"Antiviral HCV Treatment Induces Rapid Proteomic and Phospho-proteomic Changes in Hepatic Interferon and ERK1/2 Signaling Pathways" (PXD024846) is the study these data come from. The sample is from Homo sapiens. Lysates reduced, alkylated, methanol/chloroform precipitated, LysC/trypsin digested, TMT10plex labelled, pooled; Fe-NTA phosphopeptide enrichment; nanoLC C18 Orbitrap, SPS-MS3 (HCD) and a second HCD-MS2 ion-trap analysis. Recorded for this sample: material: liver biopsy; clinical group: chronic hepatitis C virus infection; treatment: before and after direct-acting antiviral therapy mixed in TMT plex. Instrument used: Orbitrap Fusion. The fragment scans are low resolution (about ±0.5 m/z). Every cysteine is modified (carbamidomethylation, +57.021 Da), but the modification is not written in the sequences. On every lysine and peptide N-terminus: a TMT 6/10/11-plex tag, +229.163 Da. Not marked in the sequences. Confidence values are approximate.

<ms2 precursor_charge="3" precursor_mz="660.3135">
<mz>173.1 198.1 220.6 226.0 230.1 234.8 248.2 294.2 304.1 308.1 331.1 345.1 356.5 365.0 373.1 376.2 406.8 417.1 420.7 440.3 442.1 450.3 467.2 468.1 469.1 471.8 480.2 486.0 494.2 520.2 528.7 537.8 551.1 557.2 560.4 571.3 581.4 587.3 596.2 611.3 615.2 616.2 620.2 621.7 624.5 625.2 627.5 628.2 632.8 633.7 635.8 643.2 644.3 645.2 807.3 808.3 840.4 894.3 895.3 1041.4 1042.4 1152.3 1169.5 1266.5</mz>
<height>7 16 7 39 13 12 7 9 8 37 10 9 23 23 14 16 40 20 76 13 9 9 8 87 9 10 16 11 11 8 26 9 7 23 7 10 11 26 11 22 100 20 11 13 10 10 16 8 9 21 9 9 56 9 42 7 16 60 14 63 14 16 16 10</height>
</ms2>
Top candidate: THFPQFSYSAS[+79.9663]IRE, 0.90 / THFPQFSYS[+79.9663]ASIRE, 0.05
Mods: phosphorylation on S11
Precursor error: -0.1 ppm
Backbone bonds with an ion: 9 of 13
Protein match: RAC-beta serine/threonine-protein kinase (AKT2, P31751)
Species: Homo sapiens
Precursor neutral mass: 1977.919 Da
Labelled peaks for the first candidate: 234.8 b2++, 304.1 y2, 308.1 b3++, 331.1 b1, 356.5 b4++, 417.1 y3, 420.7 b5++, 440.3 a2, 468.1 b2, 469.1 b2 isotope, 494.2 b6++, 528.7 b7-H2O++, 537.8 b7++, 557.2 y5-H3PO4, 587.3 a3, 615.2 b3, 616.2 b3 isotope, 644.3 y6-H3PO4, 645.2 y6-H3PO4 isotope, 807.3 y7-H3PO4, 808.3 y7-H3PO4 isotope, 840.4 b5, 894.3 y8-H3PO4, 895.3 y8-H3PO4 isotope, 1041.4 y9-H3PO4, 1042.4 y9-H3PO4 isotope, 1169.5 y10-H3PO4, 1266.5 y11-H3PO4